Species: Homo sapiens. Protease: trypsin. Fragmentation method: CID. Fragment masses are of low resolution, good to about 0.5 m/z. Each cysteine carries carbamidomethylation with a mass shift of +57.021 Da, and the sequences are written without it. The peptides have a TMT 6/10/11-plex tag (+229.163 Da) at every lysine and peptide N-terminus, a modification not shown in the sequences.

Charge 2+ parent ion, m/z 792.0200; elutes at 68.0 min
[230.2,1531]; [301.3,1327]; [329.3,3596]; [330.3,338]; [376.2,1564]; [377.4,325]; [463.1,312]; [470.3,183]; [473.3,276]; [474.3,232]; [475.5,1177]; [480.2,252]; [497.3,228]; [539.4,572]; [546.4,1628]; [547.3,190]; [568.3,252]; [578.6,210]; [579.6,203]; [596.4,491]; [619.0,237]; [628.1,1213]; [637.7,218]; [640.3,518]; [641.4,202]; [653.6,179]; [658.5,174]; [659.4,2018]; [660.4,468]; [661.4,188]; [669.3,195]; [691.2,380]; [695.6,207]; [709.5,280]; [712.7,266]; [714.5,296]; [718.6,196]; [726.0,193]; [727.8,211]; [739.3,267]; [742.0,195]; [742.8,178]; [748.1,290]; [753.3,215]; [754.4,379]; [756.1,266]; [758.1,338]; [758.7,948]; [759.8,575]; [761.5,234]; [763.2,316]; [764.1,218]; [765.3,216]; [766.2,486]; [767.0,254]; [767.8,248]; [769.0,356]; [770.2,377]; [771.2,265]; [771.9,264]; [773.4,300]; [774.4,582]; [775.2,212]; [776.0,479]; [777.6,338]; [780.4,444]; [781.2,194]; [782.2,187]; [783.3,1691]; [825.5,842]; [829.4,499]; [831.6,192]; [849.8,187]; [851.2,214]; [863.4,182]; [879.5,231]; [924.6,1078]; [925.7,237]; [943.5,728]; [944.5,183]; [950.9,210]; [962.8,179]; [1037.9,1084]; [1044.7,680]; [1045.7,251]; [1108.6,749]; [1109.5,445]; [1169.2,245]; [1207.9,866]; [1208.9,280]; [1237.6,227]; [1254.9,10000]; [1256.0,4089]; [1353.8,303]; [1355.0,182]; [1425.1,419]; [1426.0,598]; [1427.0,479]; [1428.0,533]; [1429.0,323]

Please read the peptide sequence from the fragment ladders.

Precursor (2+) at m/z 792.0200: neutral mass 1582.025 Da.

From the C-terminus, the y series, with water plus one proton (19.018) as its origin:
y1 376.2: +357.2 = K(+229.16)
y2 475.5: +99.3 = V
y3 546.4: +70.9 = A
y4 659.4: +113.0 = L/I
y5 758.7: +99.3 = V
y7 943.5: +184.8 = a gap that may be A + N, or G + Q (this step gives no order)
y8 1044.7: +101.2 = T
y10 1254.9: +210.2 = a gap that may be L/I + P (this step gives no order)
MH+ exceeds the last y ion by 328.1, corresponding to V with the terminal +229.16

Start at 1.007 (a proton) and follow the b series from the N-terminus:
b1 329.3: +328.3 = V with the terminal +229.16
b3 539.4: +210.1 = a gap that may be L/I + P (this step gives no order)
b5 754.4: +215.0 = a gap that may be N + T, or Q + S (this step gives no order)
b6 825.5: +71.1 = A
b7 924.6: +99.1 = V
b8 1037.9: +113.3 = L/I
b9 1108.6: +70.7 = A
b10 1207.9: +99.3 = V
Remainder from the last b ion to MH+ minus water: 357.1 = K(+229.16)

The complement of y 943.5 lies 113.9 from b 754.4: N

So far the sequence reads V<210.1>TNAVLAVK, with masses in place of the unread parts. Leu and Ile weigh the same, so both are written L.

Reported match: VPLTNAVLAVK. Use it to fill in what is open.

Gap 210.1 -> PL (210.137)
Peptide mass: 1582.022 Da (calculated).

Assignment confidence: 99%
Fragment annotation: y1 376.2, y2 475.5, y3 546.4, y4 659.4, y5 758.7, y7 943.5, y8 1044.7, y10 1254.9, y10^2 628.1, b1 329.3, b3 539.4, b5 754.4, b6 825.5, b7 924.6, b8 1037.9, b9 1108.6, b10 1207.9, a1 301.3, prec-H2O^2 783.3, y1 iso1 377.4, y3 iso1 547.3, y4 iso1 660.4, y5 iso1 759.8, b7 iso1 925.7, y7 iso1 944.5, y8 iso1 1045.7, b9 iso1 1109.5, b10 iso1 1208.9, y10 iso1 1256.0